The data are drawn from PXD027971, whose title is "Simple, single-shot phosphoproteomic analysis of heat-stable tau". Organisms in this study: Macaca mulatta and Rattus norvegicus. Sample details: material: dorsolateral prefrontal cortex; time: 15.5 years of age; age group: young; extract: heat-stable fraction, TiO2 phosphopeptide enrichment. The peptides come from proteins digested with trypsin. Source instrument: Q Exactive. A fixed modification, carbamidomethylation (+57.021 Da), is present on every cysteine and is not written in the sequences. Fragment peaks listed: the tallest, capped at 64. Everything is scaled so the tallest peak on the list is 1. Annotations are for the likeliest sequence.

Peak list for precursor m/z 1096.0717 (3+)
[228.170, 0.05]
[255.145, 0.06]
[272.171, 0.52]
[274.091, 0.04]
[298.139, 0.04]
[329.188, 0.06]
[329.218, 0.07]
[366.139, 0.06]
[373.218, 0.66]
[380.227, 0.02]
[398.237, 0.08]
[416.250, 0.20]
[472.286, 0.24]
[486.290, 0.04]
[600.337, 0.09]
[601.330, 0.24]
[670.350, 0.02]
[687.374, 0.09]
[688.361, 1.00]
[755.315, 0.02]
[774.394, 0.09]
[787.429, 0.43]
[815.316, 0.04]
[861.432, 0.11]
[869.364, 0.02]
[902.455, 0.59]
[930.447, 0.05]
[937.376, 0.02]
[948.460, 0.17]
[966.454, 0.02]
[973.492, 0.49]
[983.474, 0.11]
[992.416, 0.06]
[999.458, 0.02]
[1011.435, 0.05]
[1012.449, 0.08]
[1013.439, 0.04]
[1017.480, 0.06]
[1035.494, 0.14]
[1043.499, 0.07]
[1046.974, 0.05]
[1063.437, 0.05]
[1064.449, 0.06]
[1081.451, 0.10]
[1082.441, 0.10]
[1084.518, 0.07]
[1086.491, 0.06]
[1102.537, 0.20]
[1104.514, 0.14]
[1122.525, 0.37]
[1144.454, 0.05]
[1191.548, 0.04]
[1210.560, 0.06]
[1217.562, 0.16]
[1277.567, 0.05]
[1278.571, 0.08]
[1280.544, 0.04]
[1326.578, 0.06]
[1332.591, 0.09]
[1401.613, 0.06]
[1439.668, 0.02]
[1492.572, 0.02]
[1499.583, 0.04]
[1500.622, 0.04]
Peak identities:
- y2, 272.171
- y3, 373.218
- y4, 472.286
- y5, 601.330
- y6, 688.361
- y7, 787.429
- y8, 902.455
- y9, 973.492
- y10, 1102.537
- y11, 1217.562
- y12, 1332.591
- y13, 1499.583
- b2, 228.170
- b3, 329.218
- b4, 416.250
- b6, 600.337
- b8, 774.394
- b9, 861.432
- b10, 948.460
- b11, 1035.494
- b12, 1122.525
- y2-17, 255.145
- y10-18, 1084.518
- y13-98, 1401.613
- b4-18, 398.237
- b10-18, 930.447
- b11-18, 1017.480
- b12-18, 1104.514
- b13-18, 1191.548
- b14-98, 1278.571
Putative peptide: KVTSPSSSSSSSSS(+79.97)DS(+79.97)ES(+79.97)DDEADVSEVTPR 40% or KVTSPSSSSSSSS(+79.97)SDS(+79.97)ES(+79.97)DDEADVSEVTPR 25% or KVTSPSSSSSSSS(+79.97)S(+79.97)DSES(+79.97)DDEADVSEVTPR 15% or KVTSPSSSSSSS(+79.97)SS(+79.97)DSES(+79.97)DDEADVSEVTPR 10%
Observed mass: 3285.193 Da